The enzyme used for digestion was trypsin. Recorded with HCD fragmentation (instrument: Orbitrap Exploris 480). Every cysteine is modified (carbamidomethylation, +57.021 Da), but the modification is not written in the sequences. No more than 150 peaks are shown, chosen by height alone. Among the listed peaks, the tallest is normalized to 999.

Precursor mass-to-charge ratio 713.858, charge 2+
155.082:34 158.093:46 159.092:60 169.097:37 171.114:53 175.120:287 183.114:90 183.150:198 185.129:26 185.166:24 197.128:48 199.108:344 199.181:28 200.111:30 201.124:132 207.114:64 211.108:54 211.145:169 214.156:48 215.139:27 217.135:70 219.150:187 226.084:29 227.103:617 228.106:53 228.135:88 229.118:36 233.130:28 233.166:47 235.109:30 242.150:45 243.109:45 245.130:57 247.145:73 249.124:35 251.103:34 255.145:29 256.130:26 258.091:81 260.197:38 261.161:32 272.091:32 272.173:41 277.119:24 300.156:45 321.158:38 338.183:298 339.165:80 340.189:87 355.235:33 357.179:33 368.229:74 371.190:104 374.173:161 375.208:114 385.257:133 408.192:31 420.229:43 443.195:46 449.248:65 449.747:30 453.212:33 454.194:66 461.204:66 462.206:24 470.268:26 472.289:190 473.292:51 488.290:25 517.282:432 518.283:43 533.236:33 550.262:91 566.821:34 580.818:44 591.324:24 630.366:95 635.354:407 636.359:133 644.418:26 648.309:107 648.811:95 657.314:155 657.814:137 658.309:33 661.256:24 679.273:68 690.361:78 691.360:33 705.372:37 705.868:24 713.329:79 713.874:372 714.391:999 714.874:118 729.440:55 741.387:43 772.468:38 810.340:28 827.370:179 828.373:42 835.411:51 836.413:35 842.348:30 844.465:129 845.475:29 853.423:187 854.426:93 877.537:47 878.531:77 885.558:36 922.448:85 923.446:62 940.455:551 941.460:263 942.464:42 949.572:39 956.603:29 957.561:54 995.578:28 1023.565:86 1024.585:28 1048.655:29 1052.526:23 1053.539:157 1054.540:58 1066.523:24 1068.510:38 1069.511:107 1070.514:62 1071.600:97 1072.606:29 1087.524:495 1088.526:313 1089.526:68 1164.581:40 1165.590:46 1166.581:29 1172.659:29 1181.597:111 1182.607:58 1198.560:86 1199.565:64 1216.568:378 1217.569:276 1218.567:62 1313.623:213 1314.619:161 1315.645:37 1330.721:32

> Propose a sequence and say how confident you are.
IPEFSW[Dioxidation]YSPLR
How sure: 0.90

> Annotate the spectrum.
y1-NH3 158.093, immonium W 159.092, y1 175.120, a2 183.150, b2 211.145, b3 340.189, y3-NH3 368.229, int. PEF 374.173, y3 385.257, int. PEFS 461.204, int. PEFS isotope 462.206, y4 472.289, y4 isotope 473.292, y5 635.354, y5 isotope 636.359, y10-H2O++ 648.309, y10-H2O++ isotope 648.811, y10++ 657.314, y10++ isotope 657.814, int. PEFSW[Dioxidation] 679.273, y6-H2O 835.411, y6-H2O isotope 836.413, y6 853.423, y6 isotope 854.426, y7-H2O 922.448, y7-H2O isotope 923.446, y7 940.455, y7 isotope 941.460, y7 2nd isotope 942.464, y8-H2O 1069.511, y8-H2O isotope 1070.514, y8 1087.524, y8 isotope 1088.526, y8 2nd isotope 1089.526, y9-H2O 1198.560, y9-H2O isotope 1199.565, y9 1216.568, y9 isotope 1217.569, y9 2nd isotope 1218.567, y10 1313.623, y10 isotope 1314.619

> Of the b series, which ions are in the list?
b2 and b3.

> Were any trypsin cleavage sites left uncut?
No, none.

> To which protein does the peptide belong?
Arylphorin (100862800, G9I6Y1), residues 285 to 295; the same sequence is also encoded elsewhere (other genes: 1).